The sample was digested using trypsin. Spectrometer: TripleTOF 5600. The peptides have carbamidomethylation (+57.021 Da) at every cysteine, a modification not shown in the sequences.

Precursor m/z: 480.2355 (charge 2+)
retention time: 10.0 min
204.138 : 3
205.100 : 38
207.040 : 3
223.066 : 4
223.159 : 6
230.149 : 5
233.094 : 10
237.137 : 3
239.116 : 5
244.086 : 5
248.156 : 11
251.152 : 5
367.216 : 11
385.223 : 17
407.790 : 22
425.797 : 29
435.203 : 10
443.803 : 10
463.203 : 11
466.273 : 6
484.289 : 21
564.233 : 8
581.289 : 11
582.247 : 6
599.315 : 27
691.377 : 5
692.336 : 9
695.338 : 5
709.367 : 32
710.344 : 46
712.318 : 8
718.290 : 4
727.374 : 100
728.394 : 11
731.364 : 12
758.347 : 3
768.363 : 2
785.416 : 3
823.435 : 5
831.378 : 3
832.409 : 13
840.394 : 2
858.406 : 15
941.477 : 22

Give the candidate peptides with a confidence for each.
TMQDVHTK 0.99

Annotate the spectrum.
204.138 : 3 ?
205.100 : 38 a2
207.040 : 3 ?
223.066 : 4 ?
223.159 : 6 ?
230.149 : 5 y2-H2O
233.094 : 10 b2
237.137 : 3 internal VH
239.116 : 5 internal HT
244.086 : 5 ?
248.156 : 11 y2
251.152 : 5 ?
367.216 : 11 y3-H2O
385.223 : 17 y3
407.790 : 22 ?
425.797 : 29 ?
435.203 : 10 ?
443.803 : 10 ?
463.203 : 11 ?
466.273 : 6 y4-H2O
484.289 : 21 y4
564.233 : 8 ?
581.289 : 11 ?
582.247 : 6 ?
599.315 : 27 y5
691.377 : 5 ?
692.336 : 9 ?
695.338 : 5 ?
709.367 : 32 y6-H2O
710.344 : 46 y6-NH3
712.318 : 8 b6
718.290 : 4 ?
727.374 : 100 y6
728.394 : 11 ?
731.364 : 12 ?
758.347 : 3 ?
768.363 : 2 ?
785.416 : 3 ?
823.435 : 5 ?
831.378 : 3 ?
832.409 : 13 ?
840.394 : 2 y7-H2O
858.406 : 15 y7
941.477 : 22 ?

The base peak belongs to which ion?
At m/z 727.374 the ion is y6, which denotes the last 6 residues (QDVHTK), charge 1+.